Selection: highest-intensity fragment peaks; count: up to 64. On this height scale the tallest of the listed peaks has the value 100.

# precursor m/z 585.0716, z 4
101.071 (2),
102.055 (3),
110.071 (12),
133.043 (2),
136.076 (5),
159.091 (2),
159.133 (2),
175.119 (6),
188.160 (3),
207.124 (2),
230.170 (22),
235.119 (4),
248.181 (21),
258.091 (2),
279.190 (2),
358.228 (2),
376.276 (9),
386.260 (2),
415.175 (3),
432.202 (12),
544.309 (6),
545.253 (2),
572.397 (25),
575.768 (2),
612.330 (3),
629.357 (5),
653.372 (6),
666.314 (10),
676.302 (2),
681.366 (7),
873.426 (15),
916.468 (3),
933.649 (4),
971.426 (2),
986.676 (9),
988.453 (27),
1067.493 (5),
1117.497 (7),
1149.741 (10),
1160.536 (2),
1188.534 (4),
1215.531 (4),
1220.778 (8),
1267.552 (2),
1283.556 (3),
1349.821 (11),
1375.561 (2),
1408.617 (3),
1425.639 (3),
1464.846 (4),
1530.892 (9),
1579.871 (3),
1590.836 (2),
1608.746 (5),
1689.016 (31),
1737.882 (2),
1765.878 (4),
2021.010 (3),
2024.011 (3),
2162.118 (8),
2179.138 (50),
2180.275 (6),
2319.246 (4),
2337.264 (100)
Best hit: (+229.16)-QRDEDDEAYGK(+229.16)PVK(+229.16) - confident
Mods: a TMT 6/10/11-plex tag on the N-terminus, a TMT 6/10/11-plex tag on K11 and a TMT 6/10/11-plex tag on K14 | Chemical formula: C93[13C]12H168N23[15N]3O33 | Error: -0.3 ppm | Taxon: Homo sapiens | Neutral mass: 2336.257 Da
Matched peaks: immonium Q = 101.071; immonium E = 102.055; immonium Y = 136.076; cleaved tag = 230.170; b1 = 358.228; y1 = 376.276; y3 = 572.397; b3-NH3 = 612.330; b3 = 629.357; b9(2+) = 676.302; b5 = 873.426; b6-NH3 = 971.426; y5 = 986.676; b6 = 988.453; b7 = 1117.497; y6 = 1149.741; a8 = 1160.536; b8 = 1188.534; y7 = 1220.778; y8 = 1349.821; b10 = 1408.617; y9 = 1464.846; y10 = 1579.871; a11 = 1737.882; b11 = 1765.878; prec = 2337.264

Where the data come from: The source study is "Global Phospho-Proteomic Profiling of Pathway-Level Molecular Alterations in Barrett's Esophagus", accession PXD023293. Taxon: Homo sapiens. Experimental condition: material: esophageal biopsy; multiplexed: Barrett's esophagus, paired adjacent normal and non-Barrett's control biopsies. The protease here was trypsin. Acquisition was done on Q Exactive HF-X. Multiply charged fragments may be listed at their singly charged m/z, since the data were charge-deconvoluted.